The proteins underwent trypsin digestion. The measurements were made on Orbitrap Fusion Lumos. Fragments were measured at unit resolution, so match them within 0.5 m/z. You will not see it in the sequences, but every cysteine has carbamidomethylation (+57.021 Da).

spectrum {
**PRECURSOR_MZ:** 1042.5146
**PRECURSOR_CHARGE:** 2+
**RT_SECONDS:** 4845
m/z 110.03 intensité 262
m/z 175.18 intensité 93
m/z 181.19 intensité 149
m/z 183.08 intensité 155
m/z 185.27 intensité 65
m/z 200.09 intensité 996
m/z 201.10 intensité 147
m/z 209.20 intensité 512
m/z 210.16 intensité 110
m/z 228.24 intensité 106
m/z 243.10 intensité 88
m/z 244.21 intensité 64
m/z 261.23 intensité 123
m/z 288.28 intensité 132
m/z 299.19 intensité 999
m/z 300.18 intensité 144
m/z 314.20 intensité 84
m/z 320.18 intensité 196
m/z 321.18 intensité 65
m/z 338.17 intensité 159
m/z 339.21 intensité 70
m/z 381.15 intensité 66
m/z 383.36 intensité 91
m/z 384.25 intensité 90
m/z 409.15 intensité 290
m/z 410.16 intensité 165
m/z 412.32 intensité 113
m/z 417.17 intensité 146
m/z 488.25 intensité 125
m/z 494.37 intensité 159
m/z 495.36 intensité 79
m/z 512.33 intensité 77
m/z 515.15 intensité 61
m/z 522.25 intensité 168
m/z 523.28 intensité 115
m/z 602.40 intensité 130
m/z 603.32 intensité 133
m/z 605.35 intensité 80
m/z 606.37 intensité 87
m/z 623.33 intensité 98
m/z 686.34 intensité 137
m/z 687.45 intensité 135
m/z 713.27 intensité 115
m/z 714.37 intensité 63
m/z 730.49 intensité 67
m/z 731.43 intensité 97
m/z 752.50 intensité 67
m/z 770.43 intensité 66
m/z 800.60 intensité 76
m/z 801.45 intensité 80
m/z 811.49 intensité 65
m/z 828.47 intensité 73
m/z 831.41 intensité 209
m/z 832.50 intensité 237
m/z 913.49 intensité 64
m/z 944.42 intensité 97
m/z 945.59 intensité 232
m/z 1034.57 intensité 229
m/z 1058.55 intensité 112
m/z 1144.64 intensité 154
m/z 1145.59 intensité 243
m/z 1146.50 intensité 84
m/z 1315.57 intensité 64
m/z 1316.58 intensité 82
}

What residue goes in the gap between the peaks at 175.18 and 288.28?
The gap amounts to 113.10; the matching residue is leucine or isoleucine (L/I) at residue mass 113.08.

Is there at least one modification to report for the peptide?
No, none.

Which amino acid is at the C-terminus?
Arginine, R.

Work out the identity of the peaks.
175.18 y1+ | 181.19 a2+ | 209.20 b2+ | 288.28 y2+ | 320.18 b3-H2O+ | 338.17 b3+ | 381.15 a4+ | 409.15 b4+ | 417.17 y3+ | 494.37 a5+ | 515.15 y4-NH3+ | 522.25 b5+ | 605.35 b6-H2O+ | 623.33 b6+ | 686.34 y6+ | 731.43 y13++ | 752.50 b7-H2O+ | 770.43 b7+ | 1144.64 y10+

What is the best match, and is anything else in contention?
HAEALTFGLNCALGPDELR
P(correct): 99%

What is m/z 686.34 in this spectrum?
The annotation at m/z 686.34 is y6+, which stands for the last 6 residues (GPDELR), charge 1+.